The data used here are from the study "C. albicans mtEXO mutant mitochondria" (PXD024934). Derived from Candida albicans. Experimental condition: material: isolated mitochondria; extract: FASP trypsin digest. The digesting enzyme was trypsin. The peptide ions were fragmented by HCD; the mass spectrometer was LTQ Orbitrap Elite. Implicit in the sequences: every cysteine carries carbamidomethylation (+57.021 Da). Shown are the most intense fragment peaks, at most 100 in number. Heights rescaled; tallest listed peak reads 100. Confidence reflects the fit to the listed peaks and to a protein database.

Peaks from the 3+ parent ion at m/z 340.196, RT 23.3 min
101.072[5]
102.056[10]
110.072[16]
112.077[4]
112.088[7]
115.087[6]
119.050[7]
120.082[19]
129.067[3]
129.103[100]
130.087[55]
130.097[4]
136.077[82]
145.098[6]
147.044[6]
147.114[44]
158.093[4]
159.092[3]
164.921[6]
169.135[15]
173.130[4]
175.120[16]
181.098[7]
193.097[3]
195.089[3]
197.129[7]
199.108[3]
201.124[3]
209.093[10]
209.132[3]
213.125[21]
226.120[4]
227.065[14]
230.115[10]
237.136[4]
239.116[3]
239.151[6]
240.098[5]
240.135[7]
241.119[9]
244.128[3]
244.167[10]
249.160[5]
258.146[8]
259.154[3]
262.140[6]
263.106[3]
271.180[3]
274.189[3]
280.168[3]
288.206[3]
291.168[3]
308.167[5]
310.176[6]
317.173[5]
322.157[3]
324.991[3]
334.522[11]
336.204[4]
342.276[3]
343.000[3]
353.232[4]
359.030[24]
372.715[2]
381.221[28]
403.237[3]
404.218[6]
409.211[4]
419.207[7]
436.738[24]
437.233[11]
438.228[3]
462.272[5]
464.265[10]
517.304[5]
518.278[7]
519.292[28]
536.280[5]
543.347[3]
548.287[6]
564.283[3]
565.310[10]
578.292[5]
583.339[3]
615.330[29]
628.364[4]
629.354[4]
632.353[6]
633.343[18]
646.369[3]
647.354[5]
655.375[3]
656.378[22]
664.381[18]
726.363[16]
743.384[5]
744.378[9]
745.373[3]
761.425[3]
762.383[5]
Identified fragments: y1 +K at 147.114, y2 +D at 262.140, y3 +F at 409.211, y4 +R at 565.310, y5 +V at 664.381, y6(2+) +P at 381.221, b2 +KE at 258.146, b7(2+) at 436.738, y1-H2O at 129.103, y1-NH3 at 130.087, y2-H2O at 244.128, y4-NH3 at 548.287, y5-H2O at 646.369, y5-NH3 at 647.354, y7-NH3(2+) at 437.233, b2-H2O at 240.135, b2-NH3 at 241.119, p-NH3(3+) at 334.522, PVR internal at 353.232, RFD internal at 419.207, VRFD internal at 518.278, PVRFD internal at 615.330, E immonium at 102.056, R-NH3 immonium at 112.088, F immonium at 120.082
Candidates, best first:
- KEPVRFDK, 99%
Modified residues: none
Chemical formula: C46H75N13O13
Bonds covered: 6 of 7
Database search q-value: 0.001
Neutral mass: 1017.566 Da